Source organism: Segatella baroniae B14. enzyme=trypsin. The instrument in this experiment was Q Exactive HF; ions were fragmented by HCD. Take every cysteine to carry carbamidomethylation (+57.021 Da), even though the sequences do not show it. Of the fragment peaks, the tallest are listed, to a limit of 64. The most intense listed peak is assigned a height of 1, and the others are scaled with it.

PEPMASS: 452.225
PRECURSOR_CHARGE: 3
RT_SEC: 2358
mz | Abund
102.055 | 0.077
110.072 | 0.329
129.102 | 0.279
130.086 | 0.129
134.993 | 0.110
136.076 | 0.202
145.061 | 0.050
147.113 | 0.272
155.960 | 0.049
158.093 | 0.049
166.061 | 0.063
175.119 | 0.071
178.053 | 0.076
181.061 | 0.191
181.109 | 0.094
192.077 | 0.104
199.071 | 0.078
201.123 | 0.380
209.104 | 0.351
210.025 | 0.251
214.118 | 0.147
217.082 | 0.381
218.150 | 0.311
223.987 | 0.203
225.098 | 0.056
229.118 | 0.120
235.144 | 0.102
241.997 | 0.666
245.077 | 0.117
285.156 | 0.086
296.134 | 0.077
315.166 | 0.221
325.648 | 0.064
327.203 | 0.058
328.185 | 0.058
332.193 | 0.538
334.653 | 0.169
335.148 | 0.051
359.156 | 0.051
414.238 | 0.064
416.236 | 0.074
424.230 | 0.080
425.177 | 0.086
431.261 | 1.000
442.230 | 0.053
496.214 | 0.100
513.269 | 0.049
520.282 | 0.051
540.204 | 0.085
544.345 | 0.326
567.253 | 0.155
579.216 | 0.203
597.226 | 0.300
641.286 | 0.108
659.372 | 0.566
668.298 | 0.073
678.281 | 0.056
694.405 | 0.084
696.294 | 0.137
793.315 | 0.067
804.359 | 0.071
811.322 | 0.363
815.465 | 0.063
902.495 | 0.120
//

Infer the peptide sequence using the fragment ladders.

The precursor ion at m/z 452.225 carries charge 3+, so its neutral mass is 1353.653 Da.

y ladder, read from the C-terminal end, beginning with water plus a proton (19.018):
y1 147.113: +128.095 = K
y2 218.150: +71.037 = A
y3 332.193: +114.043 = N
y4 431.261: +99.068 = V
y5 544.345: +113.084 = L/I
y6 659.372: +115.027 = D
y? 815.465: +156.093 = tentatively R, or G + V, order unknown
y? 902.495: +87.030 = S
Last y ion to MH+: 452.17 = a stretch of undetermined residues

Start at 1.007 (a proton) and follow the b series from the N-terminus:
b2 245.077: +244.070 = tentatively D + E, or M(+15.99) + P, order unknown
b? 540.204: +295.127 = a stretch of undetermined residues
b? 597.226: +57.022 = G
b? 696.294: +99.068 = V
b? 811.322: +115.028 = D

Joining the ladders at b 245.077 and y 902.495: 208.10 = tentatively A + H, order unknown

So far the sequence reads (244.070 Da)(208.10 Da)SGVDLVNAK, with masses in place of the unread parts. L is written for L/I.

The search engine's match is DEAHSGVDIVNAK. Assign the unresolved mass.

DE weighs 244.070, for the gap of 244.070.
AH weighs 208.096, for the gap of 208.10.
The whole peptide comes to 1353.652 Da, against 1353.653 measured.

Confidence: 99%
Explained peaks: 102.055 -> immonium E, 110.072 -> immonium H, 129.102 -> y_1-H2O, 130.086 -> y_1-NH3, 145.061 -> int(SG), 147.113 -> y_1, 181.109 -> int(AH-CO), 201.123 -> y_2-NH3, 209.104 -> int(AH), 214.118 -> int(VN), 217.082 -> a_2, 218.150 -> y_2, 225.098 -> int(HS), 229.118 -> int(DI), 245.077 -> b_2, 285.156 -> int(VNA), 296.134 -> int(AHS), 315.166 -> y_3-NH3, 327.203 -> int(IVN), 328.185 -> int(VDI), 332.193 -> y_3, 359.156 -> int(SGVD), 414.238 -> y_4-NH3, 425.177 -> int(EAHS), 431.261 -> y_4, 442.230 -> int(DIVN), 520.282 -> y_10^2, 540.204 -> b_5, 544.345 -> y_5, 579.216 -> b_6-H2O, 597.226 -> b_6, 659.372 -> y_6, 668.298 -> a_7, 678.281 -> b_7-H2O, 696.294 -> b_7, 793.315 -> b_8-H2O, 811.322 -> b_8, 815.465 -> y_8, 902.495 -> y_9